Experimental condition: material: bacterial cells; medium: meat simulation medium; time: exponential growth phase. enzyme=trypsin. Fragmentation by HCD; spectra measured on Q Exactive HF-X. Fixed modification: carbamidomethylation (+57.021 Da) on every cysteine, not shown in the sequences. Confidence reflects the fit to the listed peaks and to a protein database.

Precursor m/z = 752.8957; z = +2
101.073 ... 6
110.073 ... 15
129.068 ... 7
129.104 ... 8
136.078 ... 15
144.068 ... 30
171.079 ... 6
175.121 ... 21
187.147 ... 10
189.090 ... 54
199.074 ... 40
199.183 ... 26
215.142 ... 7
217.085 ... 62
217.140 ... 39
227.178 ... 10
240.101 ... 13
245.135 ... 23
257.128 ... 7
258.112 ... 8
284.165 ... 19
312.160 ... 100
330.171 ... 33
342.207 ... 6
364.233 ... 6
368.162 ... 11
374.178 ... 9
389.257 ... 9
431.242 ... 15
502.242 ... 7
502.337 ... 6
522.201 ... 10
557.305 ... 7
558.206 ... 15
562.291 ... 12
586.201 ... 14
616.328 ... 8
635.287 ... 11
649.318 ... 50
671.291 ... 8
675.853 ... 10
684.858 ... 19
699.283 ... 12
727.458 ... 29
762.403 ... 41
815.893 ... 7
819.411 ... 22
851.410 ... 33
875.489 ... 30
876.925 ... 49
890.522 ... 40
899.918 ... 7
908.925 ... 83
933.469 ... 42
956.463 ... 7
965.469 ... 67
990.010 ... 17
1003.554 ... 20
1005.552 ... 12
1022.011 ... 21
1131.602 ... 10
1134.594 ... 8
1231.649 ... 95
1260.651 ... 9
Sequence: MLEQQLLSMGQAR (0.99)
PTMs: none
Matched intensity: 20%
Bonds covered: 8 of 12
Source protein: Chromosome partitioning protein ParB (parB, A0A1D2LMS2)
Measured neutral mass: 1503.777 Da
Ions assigned: 175.121 (y_1), 431.242 (y_4), 649.318 (y_6), 762.403 (y_7), 875.489 (y_8), 1003.554 (y_9), 1131.602 (y_10), 1260.651 (y_11), 245.135 (b_2), 374.178 (b_3), 502.242 (b_4), 557.305 (y_10-H2O++), 217.140 (a_2), 101.073 (imm Q)